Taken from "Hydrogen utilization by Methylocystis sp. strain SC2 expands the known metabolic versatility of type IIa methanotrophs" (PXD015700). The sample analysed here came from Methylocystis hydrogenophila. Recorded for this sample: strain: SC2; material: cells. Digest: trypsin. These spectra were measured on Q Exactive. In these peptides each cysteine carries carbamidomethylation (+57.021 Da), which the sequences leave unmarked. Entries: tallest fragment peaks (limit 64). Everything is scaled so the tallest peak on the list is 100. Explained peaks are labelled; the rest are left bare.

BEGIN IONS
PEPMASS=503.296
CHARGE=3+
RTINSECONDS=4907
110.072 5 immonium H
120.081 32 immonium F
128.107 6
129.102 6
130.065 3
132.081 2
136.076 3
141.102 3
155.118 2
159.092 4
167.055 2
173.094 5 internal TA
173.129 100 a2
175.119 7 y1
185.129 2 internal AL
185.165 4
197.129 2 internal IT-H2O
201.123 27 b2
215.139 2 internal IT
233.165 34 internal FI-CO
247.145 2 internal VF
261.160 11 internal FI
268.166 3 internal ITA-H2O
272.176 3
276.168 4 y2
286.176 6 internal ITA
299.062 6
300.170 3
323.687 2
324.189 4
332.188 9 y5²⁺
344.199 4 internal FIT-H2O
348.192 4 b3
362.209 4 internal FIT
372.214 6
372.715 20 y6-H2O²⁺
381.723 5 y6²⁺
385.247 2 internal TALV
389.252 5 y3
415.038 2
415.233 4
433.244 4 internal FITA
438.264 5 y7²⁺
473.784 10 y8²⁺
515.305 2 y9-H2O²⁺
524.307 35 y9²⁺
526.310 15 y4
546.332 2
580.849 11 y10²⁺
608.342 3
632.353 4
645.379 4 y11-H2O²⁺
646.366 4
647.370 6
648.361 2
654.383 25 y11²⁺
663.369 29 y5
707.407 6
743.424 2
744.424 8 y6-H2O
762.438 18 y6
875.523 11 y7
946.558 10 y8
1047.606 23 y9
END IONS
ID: TVFITALVHHLTR
Probability: 0.99
Chemical formula: C70H114N20O17; Monoisotopic mass: 1506.8671 Da; Explained intensity: 84%; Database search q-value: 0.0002; Neutral mass: 1506.866 Da